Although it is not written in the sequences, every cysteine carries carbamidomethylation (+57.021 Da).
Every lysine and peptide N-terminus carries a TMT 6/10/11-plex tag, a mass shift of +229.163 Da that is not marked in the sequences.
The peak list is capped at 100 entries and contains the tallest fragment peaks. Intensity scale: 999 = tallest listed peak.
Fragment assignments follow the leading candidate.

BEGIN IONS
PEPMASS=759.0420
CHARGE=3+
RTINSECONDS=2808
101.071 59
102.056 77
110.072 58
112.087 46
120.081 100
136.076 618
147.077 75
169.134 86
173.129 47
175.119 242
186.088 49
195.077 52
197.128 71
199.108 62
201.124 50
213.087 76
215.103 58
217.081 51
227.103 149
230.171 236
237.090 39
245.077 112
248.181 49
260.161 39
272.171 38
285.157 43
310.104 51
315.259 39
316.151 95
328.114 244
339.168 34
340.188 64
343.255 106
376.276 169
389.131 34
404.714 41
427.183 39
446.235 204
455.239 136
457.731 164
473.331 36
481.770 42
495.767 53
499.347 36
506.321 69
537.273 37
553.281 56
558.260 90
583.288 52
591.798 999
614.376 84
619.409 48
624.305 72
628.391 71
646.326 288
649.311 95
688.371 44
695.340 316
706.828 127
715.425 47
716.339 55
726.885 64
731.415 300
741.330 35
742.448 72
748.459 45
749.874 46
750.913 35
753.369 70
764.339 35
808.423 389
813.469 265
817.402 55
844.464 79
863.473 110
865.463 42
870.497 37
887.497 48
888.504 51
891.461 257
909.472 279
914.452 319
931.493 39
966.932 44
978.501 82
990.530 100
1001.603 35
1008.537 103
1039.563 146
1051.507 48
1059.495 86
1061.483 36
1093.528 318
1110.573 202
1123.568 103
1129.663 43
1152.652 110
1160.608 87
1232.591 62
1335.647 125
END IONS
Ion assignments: 136.076 Y immonium, 175.119 y1, 230.171 cleaved tag, 706.828 y12++, 863.473 b5, 343.255 b1, 649.311 y11++, 1160.608 y10, 978.501 b6, 102.056 E immonium, 753.369 parent-NH3+++, 506.321 b2, 101.071 Q immonium, 619.409 b3, 112.087 R-NH3 immonium, 966.932 y16++, 315.259 a1, 764.339 y13++
Best match: LYLEDDDPVQAEAYINR plus a sodium ion in place of a proton (+21.982 Da), site not determined [50%]

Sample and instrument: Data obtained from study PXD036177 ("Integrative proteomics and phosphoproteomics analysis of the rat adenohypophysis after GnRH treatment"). Sample organism: Rattus norvegicus. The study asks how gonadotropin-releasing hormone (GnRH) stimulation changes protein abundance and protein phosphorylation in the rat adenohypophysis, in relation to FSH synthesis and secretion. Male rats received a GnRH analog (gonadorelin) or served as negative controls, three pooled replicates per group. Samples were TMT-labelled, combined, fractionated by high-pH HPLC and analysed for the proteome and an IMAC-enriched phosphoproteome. Recorded for this sample: material: adenohypophysis; multiplexed conditions: negative control and GnRH (gonadorelin) treated. Enzyme: trypsin. Instrument: Q Exactive HF, HCD.